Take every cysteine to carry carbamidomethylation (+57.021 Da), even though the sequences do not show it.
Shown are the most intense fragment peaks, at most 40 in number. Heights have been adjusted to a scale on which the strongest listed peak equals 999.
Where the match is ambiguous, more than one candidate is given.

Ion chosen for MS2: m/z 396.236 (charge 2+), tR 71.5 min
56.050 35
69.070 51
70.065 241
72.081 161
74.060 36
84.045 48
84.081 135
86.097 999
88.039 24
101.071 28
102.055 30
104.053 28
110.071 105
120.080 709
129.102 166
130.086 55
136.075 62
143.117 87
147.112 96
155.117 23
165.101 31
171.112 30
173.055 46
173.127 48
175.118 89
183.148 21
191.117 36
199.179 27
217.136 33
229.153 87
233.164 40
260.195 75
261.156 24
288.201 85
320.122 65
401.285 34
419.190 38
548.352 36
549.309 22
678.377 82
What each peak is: y1 +K (147.11), y2 +L (260.20), y6 (678.38), b2 +IG (171.11), y1-H2O (129.10), y1-NH3 (130.09), a2 (143.12), int. GD (173.06), int. GDF (320.12), int. GDFV (419.19), immonium V (72.08), immonium K-NH3 (84.08), immonium L/I (86.10), immonium D (88.04), immonium F (120.08)
Sequence: IGDFVLK
ID confidence: 0.98
Elemental formula: C38H62N8O10
Intensity explained: 68%
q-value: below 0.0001
From protein: Sorbitol dehydrogenase (SORD, A0A671VAM2)
Organism: Sparus aurata
Residues whose order the peaks leave open: D3-V5

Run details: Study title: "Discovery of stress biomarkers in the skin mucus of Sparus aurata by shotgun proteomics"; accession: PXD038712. This one is from Sparus aurata. Experimental condition: material: skin mucus; treatment: repeated net-handling. The proteins had been digested by trypsin. Mass spectrometer: Q Exactive.